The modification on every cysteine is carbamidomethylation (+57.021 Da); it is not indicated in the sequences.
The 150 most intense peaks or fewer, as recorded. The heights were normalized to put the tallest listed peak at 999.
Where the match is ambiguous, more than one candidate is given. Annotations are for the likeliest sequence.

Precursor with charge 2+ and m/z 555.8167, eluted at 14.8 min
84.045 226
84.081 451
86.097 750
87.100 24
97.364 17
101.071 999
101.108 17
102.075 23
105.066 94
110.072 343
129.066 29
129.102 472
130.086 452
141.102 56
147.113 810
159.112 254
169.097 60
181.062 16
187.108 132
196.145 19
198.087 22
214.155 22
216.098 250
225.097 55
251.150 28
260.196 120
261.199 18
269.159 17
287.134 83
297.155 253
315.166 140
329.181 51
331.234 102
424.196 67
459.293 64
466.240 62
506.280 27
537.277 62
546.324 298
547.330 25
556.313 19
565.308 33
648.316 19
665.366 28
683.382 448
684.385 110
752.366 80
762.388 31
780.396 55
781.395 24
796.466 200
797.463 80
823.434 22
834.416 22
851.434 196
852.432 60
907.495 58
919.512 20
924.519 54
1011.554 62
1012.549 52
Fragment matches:
mz,ion
147.113,y1 +K
260.196,y2 +I
331.234,y3 +A
459.293,y4 +Q
546.324,y5 +S
683.382,y6 +H
796.466,y7 +L
924.519,y8 +Q
1011.554,y9 +S
506.280,y9 2+
187.108,b2 +VS
315.166,b3 +Q
565.308,b5 +LH
780.396,b7 +SQ
851.434,b8 +A
129.102,y1-H2O
130.086,y1-NH3
665.366,y6-H2O
907.495,y8-NH3
169.097,b2-H2O
297.155,b3-H2O
762.388,b7-H2O
834.416,b8-NH3
159.112,a2
198.087,internal SQ-H2O
216.098,internal SQ
225.097,internal HS
251.150,internal LH
287.134,internal SQA
329.181,internal SQL
424.196,internal HSQA
466.240,internal SQLH
84.045,Q-NH3 immonium
84.081,K-NH3 immonium
86.097,L/I immonium
101.071,Q immonium
101.108,K immonium
110.072,H immonium
87.100,L/I immonium 13C
102.075,Q immonium 13C
261.199,y2 13C
547.330,y5 13C
684.385,y6 13C
781.395,b7 13C
797.463,y7 13C
852.432,b8 13C
1012.549,y9 13C
Interpretation: VSQLHSQAIK
Reliability: 0.99
Formula: C48H83N15O15
Theoretical neutral mass: 1109.6193 Da
Bond coverage: 9 of 9
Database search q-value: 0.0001
Taxon: Escherichia coli

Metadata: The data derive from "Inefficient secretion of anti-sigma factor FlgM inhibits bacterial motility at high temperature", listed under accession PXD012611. Sampled organism(s): Escherichia coli. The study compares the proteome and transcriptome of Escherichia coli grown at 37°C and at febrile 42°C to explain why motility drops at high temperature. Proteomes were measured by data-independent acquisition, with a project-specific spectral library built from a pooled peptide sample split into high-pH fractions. Experimental condition: run type: fraction series; material: cells; pool: peptides of all growth temperatures (37°C and 42°C); extract: high pH reversed-phase peptide fraction. Proteins were subjected to digestion with trypsin. Instrument = Q Exactive.